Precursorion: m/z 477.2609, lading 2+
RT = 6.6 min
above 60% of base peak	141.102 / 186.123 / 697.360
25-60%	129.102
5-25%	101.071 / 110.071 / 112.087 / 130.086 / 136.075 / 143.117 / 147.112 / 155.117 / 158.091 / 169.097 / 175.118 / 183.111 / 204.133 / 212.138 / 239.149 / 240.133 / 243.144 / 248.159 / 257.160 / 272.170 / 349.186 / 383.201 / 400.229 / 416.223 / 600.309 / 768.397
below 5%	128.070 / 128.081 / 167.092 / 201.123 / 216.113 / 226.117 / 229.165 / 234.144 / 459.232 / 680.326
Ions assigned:
101.071  Q immonium
112.087  R-NH3 immonium
141.102  internal AP-CO
158.091  y1-NH3
169.097  internal AP
175.118  y1
186.123  b1
226.117  internal PQ
229.165  a2
239.149  b2-H2O
240.133  b2-NH3
257.160  b2
349.186  y6++
383.201  y3-NH3
400.229  y3
600.309  y5
680.326  y6-NH3
697.360  y6
768.397  y7
Candidate: (+57.02)-KAPAEPQR 85%; else K(+57.02)APAEPQR 5%
The site of the modification is ambiguous.
PTMs: carbamidomethylation on the N-terminus | Formula: C40H68N14O13 | Monoisotopic mass: 952.5090 Da | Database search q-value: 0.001

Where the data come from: Proteins were subjected to digestion with trypsin. MS instrument: Q Exactive HF | fragmentation: HCD.